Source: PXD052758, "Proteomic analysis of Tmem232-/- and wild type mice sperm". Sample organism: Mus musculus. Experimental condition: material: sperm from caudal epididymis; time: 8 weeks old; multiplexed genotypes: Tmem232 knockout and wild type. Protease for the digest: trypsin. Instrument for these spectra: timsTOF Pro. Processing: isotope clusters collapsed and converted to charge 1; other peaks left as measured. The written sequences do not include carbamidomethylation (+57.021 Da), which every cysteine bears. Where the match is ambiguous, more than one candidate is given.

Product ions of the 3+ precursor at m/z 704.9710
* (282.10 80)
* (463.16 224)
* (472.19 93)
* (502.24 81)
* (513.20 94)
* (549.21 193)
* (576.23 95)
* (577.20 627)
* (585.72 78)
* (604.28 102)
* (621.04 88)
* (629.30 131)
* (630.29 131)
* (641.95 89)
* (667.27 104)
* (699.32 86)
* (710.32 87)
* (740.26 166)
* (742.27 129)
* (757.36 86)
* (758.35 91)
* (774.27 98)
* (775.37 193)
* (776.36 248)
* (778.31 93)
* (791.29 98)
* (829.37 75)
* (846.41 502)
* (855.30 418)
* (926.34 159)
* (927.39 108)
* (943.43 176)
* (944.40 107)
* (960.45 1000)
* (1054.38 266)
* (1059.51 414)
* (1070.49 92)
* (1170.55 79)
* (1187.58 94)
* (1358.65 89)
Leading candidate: M[+15.9949]EWNYDAQVNAQQWADK (confidence 99%)
Elemental formula: C92H129N25O31S; Calculated mass: 2111.9007 Da; Error: -4.5 ppm; Intensity explained: 71%; Backbone bonds with an ion: 9 of 16; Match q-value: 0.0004; From protein: Cysteine-rich secretory protein 1 (Crisp1, Q03401); Residues: 63-79; Species: Mus musculus; Residues the ladder does not order: M1-W3, Q12-K17
Peak annotations:
463.16: b3
549.21: a4
577.20: b4
629.30: y5-H2O
630.29: y5-NH3
740.26: b5
757.36: y6-H2O
758.35: y6-NH3
775.37: y6
791.29: b6-CH4SO
829.37: y7-NH3
846.41: y7
855.30: b6
926.34: b7
943.43: y8-NH3
960.45: y8
1054.38: b8
1059.51: y9
1170.55: y10-NH3
1187.58: y10